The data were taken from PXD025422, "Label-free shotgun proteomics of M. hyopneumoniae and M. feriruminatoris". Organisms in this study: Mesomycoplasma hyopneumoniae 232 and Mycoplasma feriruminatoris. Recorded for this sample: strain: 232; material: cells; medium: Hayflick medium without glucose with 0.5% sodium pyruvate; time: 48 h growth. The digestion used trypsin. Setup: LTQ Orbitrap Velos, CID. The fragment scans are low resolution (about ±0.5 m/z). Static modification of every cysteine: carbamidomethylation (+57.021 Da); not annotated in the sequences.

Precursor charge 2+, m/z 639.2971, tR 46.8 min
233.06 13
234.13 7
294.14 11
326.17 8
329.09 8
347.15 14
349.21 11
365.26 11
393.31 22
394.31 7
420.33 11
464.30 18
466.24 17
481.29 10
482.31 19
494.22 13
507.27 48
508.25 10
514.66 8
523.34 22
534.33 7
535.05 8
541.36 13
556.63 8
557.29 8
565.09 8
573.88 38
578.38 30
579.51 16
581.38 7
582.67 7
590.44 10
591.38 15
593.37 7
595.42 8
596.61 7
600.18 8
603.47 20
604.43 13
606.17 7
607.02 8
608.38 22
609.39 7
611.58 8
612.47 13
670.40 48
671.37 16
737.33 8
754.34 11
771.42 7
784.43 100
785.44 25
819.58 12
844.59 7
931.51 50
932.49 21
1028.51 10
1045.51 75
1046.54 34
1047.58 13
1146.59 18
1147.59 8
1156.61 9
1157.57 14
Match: MTNFNYSATTK (0.99)
Mods: none
Error: +3.0 ppm
Intensity explained: 61%
Bond coverage: 8 of 10
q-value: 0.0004
Source protein: FMN-dependent NADH:quinone oxidoreductase (azoR, Q600K1)
Residues: 88-98
Measured neutral mass: 1276.580 Da
Peptide ends: one end was not made by the enzyme
Stretches of unproven order: T9-K11
Marked peaks: 233.06 -> b2, 329.09 -> b3-H2O, 347.15 -> b3, 349.21 -> y3, 420.33 -> y4, 466.24 -> a4 or y8 2+, 494.22 -> b4, 507.27 -> y5, 508.25 -> y5 isotope, 523.34 -> y9 2+, 573.88 -> y10 2+, 608.38 -> b5, 609.39 -> b5 isotope, 670.40 -> y6, 671.37 -> y6 isotope, 754.34 -> b6-NH3, 771.42 -> b6, 784.43 -> y7, 785.44 -> y7 isotope, 931.51 -> y8, 932.49 -> y8 isotope, 1028.51 -> y9-NH3, 1045.51 -> y9, 1046.54 -> y9 isotope, 1146.59 -> y10, 1147.59 -> y10 isotope